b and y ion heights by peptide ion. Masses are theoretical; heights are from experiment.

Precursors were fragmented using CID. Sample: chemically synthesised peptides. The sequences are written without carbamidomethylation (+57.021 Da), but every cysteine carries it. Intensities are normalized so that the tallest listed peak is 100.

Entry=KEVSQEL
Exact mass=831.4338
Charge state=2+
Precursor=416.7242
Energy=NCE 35
m/z | RA | annotation
--- | --- | ---
132.102 | 20.0 | y1
258.145 | 2.0 | b2
261.145 | 15.0 | y2
286.656 | 1.0 | b5++
351.177 | 28.0 | b6++
357.213 | 46.0 | b3
389.203 | 7.0 | y3
444.245 | 8.0 | b4
476.235 | 32.0 | y4
572.304 | 40.0 | b5
575.304 | 5.0 | y5
701.346 | 100.0 | b6

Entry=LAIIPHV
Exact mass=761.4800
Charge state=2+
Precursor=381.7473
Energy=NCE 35
m/z | RA | annotation
--- | --- | ---
298.213 | 66.7 | b3
323.208 | 22.2 | b6++
325.205 | 11.1 | y6++
352.198 | 100.0 | y3
411.297 | 33.3 | b4
465.282 | 66.7 | y4
649.403 | 44.4 | y6

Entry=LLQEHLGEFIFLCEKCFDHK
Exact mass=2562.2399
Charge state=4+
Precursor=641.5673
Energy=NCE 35
m/z | RA | annotation
--- | --- | ---
227.175 | 10.9 | b2
284.172 | 10.9 | y2
353.652 | 1.6 | y5++
355.234 | 1.6 | b3
460.745 | 3.1 | b8++
461.878 | 3.1 | y10+++
499.572 | 6.2 | y11+++
534.280 | 15.6 | b9++
548.595 | 10.9 | y12+++
562.237 | 4.7 | y8++
590.822 | 6.2 | b10++
591.609 | 9.4 | y13+++
618.779 | 14.1 | y9++
619.990 | 3.1 | b15+++
621.336 | 4.7 | b5
664.356 | 4.7 | b11++
692.313 | 53.1 | y10++
693.997 | 9.4 | y16+++
706.298 | 1.6 | y5
720.898 | 1.6 | b12++
737.012 | 12.5 | y17+++
748.855 | 23.4 | y11++
760.699 | 3.1 | b18+++
779.698 | 100.0 | y18+++
791.441 | 1.6 | b7
806.385 | 4.7 | b19+++
817.393 | 37.5 | y19+++
822.389 | 14.1 | y12++
886.910 | 4.7 | y13++
915.421 | 12.5 | y14++
920.484 | 6.2 | b8
929.482 | 1.6 | b15++
971.963 | 3.1 | y15++
1009.497 | 3.1 | b16++
1040.493 | 4.7 | y16++
1067.552 | 9.4 | b9
1180.636 | 3.1 | b10

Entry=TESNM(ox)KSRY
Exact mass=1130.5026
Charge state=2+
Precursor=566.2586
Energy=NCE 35
m/z | RA | annotation
--- | --- | ---
231.098 | 10.0 | b2
338.182 | 7.5 | y2
407.697 | 5.0 | y6++
425.214 | 25.0 | y3
451.213 | 100.0 | y7++
475.722 | 57.5 | b8++
515.735 | 7.5 | y8++
553.309 | 12.5 | y4
700.345 | 5.0 | y5
707.303 | 5.0 | b6
794.335 | 2.5 | b7
814.388 | 7.5 | y6
901.420 | 17.5 | y7

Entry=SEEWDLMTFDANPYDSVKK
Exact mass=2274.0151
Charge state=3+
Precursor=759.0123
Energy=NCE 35
m/z | RA | annotation
--- | --- | ---
217.082 | 2.0 | b2
346.124 | 4.0 | b3
418.729 | 1.0 | y7++
461.308 | 2.0 | y4
532.204 | 3.0 | b4
568.783 | 2.0 | y10++
642.317 | 5.0 | y11++
647.231 | 3.0 | b5
692.841 | 13.0 | y12++
739.398 | 1.0 | y6
814.903 | 12.0 | y14++
836.451 | 2.0 | y7
872.417 | 31.0 | y15++
950.494 | 1.0 | y8
965.456 | 57.0 | y16++
1021.531 | 10.0 | y9
1029.978 | 100.0 | y17++

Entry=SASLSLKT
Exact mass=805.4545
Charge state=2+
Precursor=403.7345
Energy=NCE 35
m/z | RA | annotation
--- | --- | ---
120.066 | 15.0 | y1
159.076 | 35.0 | b2
246.108 | 8.0 | b3
248.160 | 11.0 | y2
324.700 | 6.0 | y6++
344.205 | 35.0 | b7++
359.193 | 9.0 | b4
360.219 | 3.0 | y7++
361.245 | 9.0 | y3
446.225 | 5.0 | b5
448.277 | 35.0 | y4
559.309 | 27.0 | b6
561.361 | 14.0 | y5
648.393 | 100.0 | y6
687.404 | 70.0 | b7

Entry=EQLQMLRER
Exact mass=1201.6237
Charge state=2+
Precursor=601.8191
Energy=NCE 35
m/z | RA | annotation
--- | --- | ---
175.119 | 13.1 | y1
258.108 | 8.1 | b2
287.177 | 3.0 | y4++
304.162 | 11.1 | y2
352.697 | 2.0 | y5++
371.193 | 5.1 | b3
416.727 | 6.1 | y6++
450.242 | 2.0 | b7++
460.263 | 5.1 | y3
473.269 | 22.2 | y7++
499.251 | 5.1 | b4
514.763 | 7.1 | b8++
537.298 | 100.0 | y8++
573.347 | 16.2 | y4
630.292 | 4.0 | b5
704.387 | 8.1 | y5
743.376 | 2.0 | b6
832.446 | 22.2 | y6
899.477 | 10.1 | b7
945.530 | 6.1 | y7
1028.519 | 49.5 | b8
1073.588 | 2.0 | y8

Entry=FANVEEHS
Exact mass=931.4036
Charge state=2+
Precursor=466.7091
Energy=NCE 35
m/z | RA | annotation
--- | --- | ---
219.113 | 31.0 | b2
243.109 | 3.0 | y2
333.156 | 14.0 | b3
357.656 | 9.0 | y6++
372.151 | 9.0 | y3
393.175 | 4.0 | y7++
414.188 | 12.0 | b7++
432.224 | 20.0 | b4
501.194 | 39.0 | y4
561.267 | 3.0 | b5
600.262 | 20.0 | y5
714.305 | 100.0 | y6
785.342 | 11.0 | y7
827.368 | 1.0 | b7

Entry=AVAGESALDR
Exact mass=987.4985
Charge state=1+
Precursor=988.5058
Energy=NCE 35
m/z | RA | annotation
--- | --- | ---
428.214 | 2.0 | b5
474.267 | 7.0 | y4
515.246 | 3.0 | b6
561.299 | 100.0 | y5
586.283 | 7.0 | b7
690.342 | 4.0 | y6
699.367 | 8.0 | b8
747.363 | 12.0 | y7
814.394 | 10.0 | b9
818.400 | 15.0 | y8
917.469 | 6.0 | y9